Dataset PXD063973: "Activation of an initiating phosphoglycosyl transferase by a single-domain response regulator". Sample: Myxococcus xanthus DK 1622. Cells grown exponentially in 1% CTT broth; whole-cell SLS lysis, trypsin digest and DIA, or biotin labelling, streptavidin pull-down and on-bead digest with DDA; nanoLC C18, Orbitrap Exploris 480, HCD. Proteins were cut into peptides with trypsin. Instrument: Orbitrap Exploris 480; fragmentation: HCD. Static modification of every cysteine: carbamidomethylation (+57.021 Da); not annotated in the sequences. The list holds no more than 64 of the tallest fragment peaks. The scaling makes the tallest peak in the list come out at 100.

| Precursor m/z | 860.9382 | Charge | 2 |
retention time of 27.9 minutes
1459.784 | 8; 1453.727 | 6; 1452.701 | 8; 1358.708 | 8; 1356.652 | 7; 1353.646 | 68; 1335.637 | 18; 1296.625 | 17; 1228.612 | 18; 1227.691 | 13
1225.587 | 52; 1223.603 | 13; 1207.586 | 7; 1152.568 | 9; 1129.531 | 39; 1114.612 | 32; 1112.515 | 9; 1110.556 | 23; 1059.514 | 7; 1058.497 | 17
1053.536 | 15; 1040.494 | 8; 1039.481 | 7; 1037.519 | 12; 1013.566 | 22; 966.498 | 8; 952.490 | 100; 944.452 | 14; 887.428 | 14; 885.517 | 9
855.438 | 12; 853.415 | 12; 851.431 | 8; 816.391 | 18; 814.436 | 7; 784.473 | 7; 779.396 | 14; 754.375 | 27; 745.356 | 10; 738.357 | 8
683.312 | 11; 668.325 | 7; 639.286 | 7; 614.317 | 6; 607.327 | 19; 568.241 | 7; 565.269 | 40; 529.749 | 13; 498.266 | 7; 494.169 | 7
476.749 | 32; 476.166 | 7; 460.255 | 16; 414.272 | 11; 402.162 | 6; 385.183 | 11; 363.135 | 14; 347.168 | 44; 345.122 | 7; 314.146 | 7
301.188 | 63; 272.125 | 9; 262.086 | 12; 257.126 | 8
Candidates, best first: {"TCTMLTGATGELALPGK": "firm, 99%"}
Error: +4.8 ppm | Matched intensity: 18% | Stretches of unproven order: T1-C2, G7-A13, P15-K17
Peak identities: 262.086 -> b2 | 301.188 -> y3 | 345.122 -> b3-H2O | 363.135 -> b3 | 414.272 -> y4 | 476.166 -> b4-H2O | 1013.566 -> y11 | 1114.612 -> y12 | 1227.691 -> y13 | 1459.784 -> y15